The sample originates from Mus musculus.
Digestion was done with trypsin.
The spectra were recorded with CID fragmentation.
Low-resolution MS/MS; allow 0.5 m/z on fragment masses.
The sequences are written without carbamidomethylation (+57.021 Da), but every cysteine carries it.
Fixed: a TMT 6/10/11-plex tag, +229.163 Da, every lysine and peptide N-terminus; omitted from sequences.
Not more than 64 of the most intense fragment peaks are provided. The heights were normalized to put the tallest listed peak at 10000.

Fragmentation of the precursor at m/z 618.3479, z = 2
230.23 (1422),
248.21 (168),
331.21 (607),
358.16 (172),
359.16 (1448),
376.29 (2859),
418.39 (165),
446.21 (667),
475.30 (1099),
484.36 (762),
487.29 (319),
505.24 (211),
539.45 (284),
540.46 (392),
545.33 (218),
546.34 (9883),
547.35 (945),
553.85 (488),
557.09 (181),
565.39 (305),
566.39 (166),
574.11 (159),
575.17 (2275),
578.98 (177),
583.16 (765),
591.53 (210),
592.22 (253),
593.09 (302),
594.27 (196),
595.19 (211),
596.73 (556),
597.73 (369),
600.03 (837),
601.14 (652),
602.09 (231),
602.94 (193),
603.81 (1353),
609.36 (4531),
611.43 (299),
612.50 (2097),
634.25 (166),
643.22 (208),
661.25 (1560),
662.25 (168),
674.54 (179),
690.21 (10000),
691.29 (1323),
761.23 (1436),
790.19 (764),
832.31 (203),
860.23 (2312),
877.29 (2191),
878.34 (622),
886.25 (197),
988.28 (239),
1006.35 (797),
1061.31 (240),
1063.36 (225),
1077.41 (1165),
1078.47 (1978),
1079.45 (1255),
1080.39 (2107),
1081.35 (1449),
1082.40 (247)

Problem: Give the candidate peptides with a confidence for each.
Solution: ESEDAVK
Estimated probability: 99%

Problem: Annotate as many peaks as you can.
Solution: 376.29 = y1 +K, 475.30 = y2 +V, 546.34 = y3 +A, 661.25 = y4 +D, 877.29 = y6 +SE, 359.16 = b1 +E, 446.21 = b2 +S, 575.17 = b3 +E, 690.21 = b4 +D, 761.23 = b5 +A, 860.23 = b6 +V, 643.22 = y4-18, 832.31 = a6, 609.36 = parent-18^2+, 547.35 = y3 iso1, 691.29 = b4 iso1, 878.34 = y6 iso1